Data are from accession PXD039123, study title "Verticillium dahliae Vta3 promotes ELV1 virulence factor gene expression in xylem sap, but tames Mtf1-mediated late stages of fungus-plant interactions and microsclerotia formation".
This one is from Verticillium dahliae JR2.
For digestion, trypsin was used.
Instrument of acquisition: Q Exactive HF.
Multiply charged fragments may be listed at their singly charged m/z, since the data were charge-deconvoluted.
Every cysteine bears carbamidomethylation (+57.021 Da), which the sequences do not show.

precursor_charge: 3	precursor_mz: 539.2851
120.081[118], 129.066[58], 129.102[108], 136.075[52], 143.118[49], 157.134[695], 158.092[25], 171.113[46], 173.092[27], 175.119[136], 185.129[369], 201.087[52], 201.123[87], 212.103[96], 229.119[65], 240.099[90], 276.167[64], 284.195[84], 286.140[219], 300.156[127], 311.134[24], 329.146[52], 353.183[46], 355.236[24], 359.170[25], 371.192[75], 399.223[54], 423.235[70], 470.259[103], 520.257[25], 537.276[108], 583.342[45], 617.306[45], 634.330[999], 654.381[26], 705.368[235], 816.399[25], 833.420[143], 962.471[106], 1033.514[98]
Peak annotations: y1 175.119, y2 276.167, y3 423.235, y4 537.276, y5 634.330, y6 705.368, y6²⁺ 353.183, y7 833.420, y8 962.471, y9 1033.514, b2 185.129, b3 284.195, b4 355.236, b5 470.259, b6 583.342, b7 654.381, y1-NH3 158.092, y4-NH3 520.257, y5-NH3 617.306, y7-NH3 816.399, a2 157.134, internal VA-CO 143.118, internal VA 171.113, internal AE-CO 173.092, internal AE 201.087, internal DL-CO 201.123, internal PN 212.103, internal DL 229.119, internal VAD 286.140, internal ADL 300.156, internal AEQ-H2O 311.134, internal AEQ 329.146, internal PNF 359.170, internal ADLA 371.192, internal IVAD 399.223, Imm-F 120.081
Suggested sequence: AIVADLAEQAPNFTR 99%
Molecular formula: C71H114N20O23
Monoisotopic mass: 1614.8366 Da
Error: -1.9 ppm
Intensity explained: 94%
Cleavages seen: 13 of 14
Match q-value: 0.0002
Protein match: Glutathione S-transferase domain-containing protein (BJF96_g9365, A0AA44WDA9)
Residues whose order the peaks leave open: A1-I2